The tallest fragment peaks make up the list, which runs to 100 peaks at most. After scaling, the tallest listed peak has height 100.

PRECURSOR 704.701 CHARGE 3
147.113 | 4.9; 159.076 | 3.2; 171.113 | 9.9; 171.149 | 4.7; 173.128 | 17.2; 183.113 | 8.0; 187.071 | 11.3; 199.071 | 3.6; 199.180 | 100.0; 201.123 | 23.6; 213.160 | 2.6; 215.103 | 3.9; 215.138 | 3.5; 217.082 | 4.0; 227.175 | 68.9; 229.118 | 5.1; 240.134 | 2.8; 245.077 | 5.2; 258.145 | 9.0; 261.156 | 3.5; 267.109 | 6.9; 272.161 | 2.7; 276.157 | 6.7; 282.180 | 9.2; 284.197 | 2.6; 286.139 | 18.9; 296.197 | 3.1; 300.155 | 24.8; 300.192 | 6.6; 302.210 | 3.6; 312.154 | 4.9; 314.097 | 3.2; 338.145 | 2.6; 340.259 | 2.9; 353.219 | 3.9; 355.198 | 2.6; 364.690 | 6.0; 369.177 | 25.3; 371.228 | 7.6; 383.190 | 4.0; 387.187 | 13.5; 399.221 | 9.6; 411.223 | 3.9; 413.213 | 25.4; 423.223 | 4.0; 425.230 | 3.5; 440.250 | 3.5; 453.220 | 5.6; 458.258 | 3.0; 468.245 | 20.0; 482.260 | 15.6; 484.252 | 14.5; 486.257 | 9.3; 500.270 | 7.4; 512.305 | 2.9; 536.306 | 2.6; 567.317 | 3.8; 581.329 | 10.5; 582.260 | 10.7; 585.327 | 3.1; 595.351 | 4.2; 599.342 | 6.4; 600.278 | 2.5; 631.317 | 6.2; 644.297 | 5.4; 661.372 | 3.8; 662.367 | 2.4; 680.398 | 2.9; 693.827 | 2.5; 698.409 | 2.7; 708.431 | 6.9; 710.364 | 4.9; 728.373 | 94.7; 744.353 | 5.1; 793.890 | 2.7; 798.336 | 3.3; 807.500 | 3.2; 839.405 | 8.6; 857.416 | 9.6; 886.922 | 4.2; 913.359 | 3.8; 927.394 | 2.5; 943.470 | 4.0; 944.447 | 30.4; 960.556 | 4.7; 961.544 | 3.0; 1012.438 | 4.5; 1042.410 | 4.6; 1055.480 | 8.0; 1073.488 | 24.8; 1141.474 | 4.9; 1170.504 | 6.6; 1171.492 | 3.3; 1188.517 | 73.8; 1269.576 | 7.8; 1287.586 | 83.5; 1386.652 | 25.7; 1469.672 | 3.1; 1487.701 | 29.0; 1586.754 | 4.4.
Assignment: not identified

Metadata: Proteins were subjected to digestion with trypsin. Fragmentation was carried out by HCD, with Q Exactive HF as the instrument.